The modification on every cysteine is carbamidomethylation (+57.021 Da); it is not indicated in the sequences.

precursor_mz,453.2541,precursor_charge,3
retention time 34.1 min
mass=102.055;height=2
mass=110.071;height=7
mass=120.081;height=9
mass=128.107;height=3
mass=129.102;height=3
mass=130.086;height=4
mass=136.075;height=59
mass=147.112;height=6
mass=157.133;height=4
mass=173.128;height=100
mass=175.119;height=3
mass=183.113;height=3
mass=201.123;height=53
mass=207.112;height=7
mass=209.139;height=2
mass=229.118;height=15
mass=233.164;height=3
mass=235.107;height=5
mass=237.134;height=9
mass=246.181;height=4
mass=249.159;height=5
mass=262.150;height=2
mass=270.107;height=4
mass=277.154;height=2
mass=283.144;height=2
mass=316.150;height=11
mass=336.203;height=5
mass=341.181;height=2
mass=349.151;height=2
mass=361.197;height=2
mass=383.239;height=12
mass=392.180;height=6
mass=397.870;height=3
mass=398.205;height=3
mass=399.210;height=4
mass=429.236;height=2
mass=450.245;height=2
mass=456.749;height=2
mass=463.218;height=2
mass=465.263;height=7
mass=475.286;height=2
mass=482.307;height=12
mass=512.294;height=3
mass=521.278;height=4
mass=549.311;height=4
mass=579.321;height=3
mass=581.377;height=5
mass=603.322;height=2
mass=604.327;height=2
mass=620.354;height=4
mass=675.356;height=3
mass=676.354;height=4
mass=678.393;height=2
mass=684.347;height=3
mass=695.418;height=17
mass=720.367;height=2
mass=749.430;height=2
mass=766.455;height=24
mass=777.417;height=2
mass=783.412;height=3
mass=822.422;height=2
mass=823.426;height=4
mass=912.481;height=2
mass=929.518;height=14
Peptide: SLDLYANVVHVK (almost certain, 99%)
Molecular formula: C62H100N16O18; Monoisotopic mass: 1356.7402 Da; Precursor mass error: +0.2 ppm; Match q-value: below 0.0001; Protein: Isocitrate dehydrogenase [NAD] subunit, mitochondrial (NEZAVI_LOCUS12767, A0A9P0MVT2); Position in protein: 137-148; Species: Nezara viridula
Ion assignments:
mass=102.055;height=2 = ?
mass=110.071;height=7 = imm(H)
mass=120.081;height=9 = ?
mass=128.107;height=3 = ?
mass=129.102;height=3 = y1-H2O
mass=130.086;height=4 = y1-NH3
mass=136.075;height=59 = imm(Y)
mass=147.112;height=6 = y1
mass=157.133;height=4 = ?
mass=173.128;height=100 = a2
mass=175.119;height=3 = ?
mass=183.113;height=3 = b2-H2O
mass=201.123;height=53 = b2
mass=207.112;height=7 = int YA-CO
mass=209.139;height=2 = int VH-CO
mass=229.118;height=15 = int LD
mass=233.164;height=3 = ?
mass=235.107;height=5 = int YA
mass=237.134;height=9 = int VH
mass=246.181;height=4 = y2
mass=249.159;height=5 = int LY-CO
mass=262.150;height=2 = ?
mass=270.107;height=4 = ?
mass=277.154;height=2 = int LY
mass=283.144;height=2 = ?
mass=316.150;height=11 = b3
mass=336.203;height=5 = int VVH
mass=341.181;height=2 = ?
mass=349.151;height=2 = int YAN
mass=361.197;height=2 = ?
mass=383.239;height=12 = y3
mass=392.180;height=6 = int DLY
mass=397.870;height=3 = ?
mass=398.205;height=3 = ?
mass=399.210;height=4 = ?
mass=429.236;height=2 = b4
mass=450.245;height=2 = int NVVH
mass=456.749;height=2 = y8-NH3++
mass=463.218;height=2 = int DLYA
mass=465.263;height=7 = y8++
mass=475.286;height=2 = ?
mass=482.307;height=12 = y4
mass=512.294;height=3 = ?
mass=521.278;height=4 = ?
mass=549.311;height=4 = ?
mass=579.321;height=3 = y10++
mass=581.377;height=5 = y5
mass=603.322;height=2 = ?
mass=604.327;height=2 = ?
mass=620.354;height=4 = ?
mass=675.356;height=3 = ?
mass=676.354;height=4 = ?
mass=678.393;height=2 = y6-NH3
mass=684.347;height=3 = ?
mass=695.418;height=17 = y6
mass=720.367;height=2 = ?
mass=749.430;height=2 = y7-NH3
mass=766.455;height=24 = y7
mass=777.417;height=2 = ?
mass=783.412;height=3 = ?
mass=822.422;height=2 = ?
mass=823.426;height=4 = ?
mass=912.481;height=2 = ?
mass=929.518;height=14 = y8

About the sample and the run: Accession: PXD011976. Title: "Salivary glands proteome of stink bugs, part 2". The sample was obtained from Nezara viridula. Experimental condition: material: salivary glands; sex and stage: mature female; extract: soluble protein extract, trypsin digest. The proteins were cleaved with trypsin. Acquisition instrument: Q Exactive Plus.